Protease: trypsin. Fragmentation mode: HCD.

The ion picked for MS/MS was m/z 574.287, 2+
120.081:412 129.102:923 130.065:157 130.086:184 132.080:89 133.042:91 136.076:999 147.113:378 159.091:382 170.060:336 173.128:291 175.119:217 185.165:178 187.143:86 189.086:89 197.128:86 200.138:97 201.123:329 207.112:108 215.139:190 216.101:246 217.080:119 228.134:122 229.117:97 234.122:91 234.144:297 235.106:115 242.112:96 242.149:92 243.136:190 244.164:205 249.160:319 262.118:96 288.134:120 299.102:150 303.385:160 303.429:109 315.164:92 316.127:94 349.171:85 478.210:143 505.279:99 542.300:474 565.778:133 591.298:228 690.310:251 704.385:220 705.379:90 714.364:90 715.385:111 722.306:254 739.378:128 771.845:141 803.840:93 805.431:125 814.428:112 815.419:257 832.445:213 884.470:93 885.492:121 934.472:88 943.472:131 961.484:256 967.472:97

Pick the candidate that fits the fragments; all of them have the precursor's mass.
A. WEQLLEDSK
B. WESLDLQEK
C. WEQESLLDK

Best fit: A

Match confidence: high, 99%
Peak assignments: {"y1 +K": 147.113, "y2 +S": 234.144, "y3 +D": 349.171, "y4 +E": 478.210, "y5 +L": 591.298, "y6 +L": 704.385, "y7 +Q": 832.445, "y8 +E": 961.484, "b2 +WE": 316.127, "y1-H2O": 129.102, "y1-NH3": 130.086, "y7-H2O": 814.428, "y7-NH3": 815.419, "y8-H2O": 943.472, "a2": 288.134, "p-NH3^2+": 565.778, "immonium W": 159.091}